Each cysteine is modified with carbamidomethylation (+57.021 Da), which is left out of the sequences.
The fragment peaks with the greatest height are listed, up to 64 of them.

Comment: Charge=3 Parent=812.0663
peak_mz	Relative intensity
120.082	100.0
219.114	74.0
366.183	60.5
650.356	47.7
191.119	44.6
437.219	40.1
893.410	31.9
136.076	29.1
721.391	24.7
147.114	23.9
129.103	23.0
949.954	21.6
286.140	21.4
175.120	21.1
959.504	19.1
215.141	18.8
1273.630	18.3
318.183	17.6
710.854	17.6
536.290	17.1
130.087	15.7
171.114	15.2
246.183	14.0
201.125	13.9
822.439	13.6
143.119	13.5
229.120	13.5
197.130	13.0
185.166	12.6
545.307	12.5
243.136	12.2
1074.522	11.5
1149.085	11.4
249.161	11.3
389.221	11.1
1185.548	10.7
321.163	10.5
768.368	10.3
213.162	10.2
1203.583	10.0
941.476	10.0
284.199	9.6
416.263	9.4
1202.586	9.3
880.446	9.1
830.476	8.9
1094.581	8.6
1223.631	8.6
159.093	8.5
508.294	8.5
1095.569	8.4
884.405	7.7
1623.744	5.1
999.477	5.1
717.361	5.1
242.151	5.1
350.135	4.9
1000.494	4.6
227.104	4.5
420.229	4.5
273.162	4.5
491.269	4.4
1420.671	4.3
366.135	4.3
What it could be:
#1 AFFAVIYSDFAQDHTAPSGYVK | very high, 99%
Modified residues: none
Chemical formula: C115H160N26O33
Precursor neutral mass: 2433.177 Da
Order taken from the database: A1-F2, Y7-S8, P17-Y20
Peak annotations: {"y1": 147.114, "y2": 246.183, "y6": 650.356, "y7": 721.391, "y8": 822.439, "y9": 959.504, "y10": 1074.522, "y11": 1202.586, "y12": 1273.630, "y13": 1420.671, "y13++": 710.854, "y14++": 768.368, "y16++": 893.410, "y17++": 949.954, "y18++": 999.477, "b2": 219.114, "b3": 366.183, "b4": 437.219, "b5": 536.290, "y1-H2O": 129.103, "y1-NH3": 130.087, "y9-H2O": 941.476, "y11-NH3": 1185.548, "b16-NH3++": 884.405, "a2": 191.119, "a5": 508.294, "internal AV-CO": 143.119, "internal AV": 171.114, "internal VI-CO": 185.166, "internal VI": 213.162, "internal AVI": 284.199, "internal FAV": 318.183, "internal SDF": 350.135, "Imm-F": 120.082, "Imm-Y": 136.076, "y11 M+1": 1203.583}

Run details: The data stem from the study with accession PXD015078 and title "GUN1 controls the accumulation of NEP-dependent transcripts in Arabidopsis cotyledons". Organism of origin: Arabidopsis thaliana. Sample conditions: strain: Col-0; genotype: wild type; material: seedlings (cotyledons); treatment: lincomycin; time: 6 days after sowing; extract: soluble protein fraction. Proteolytic enzyme: trypsin. Measurements were performed with Q Exactive as the instrument.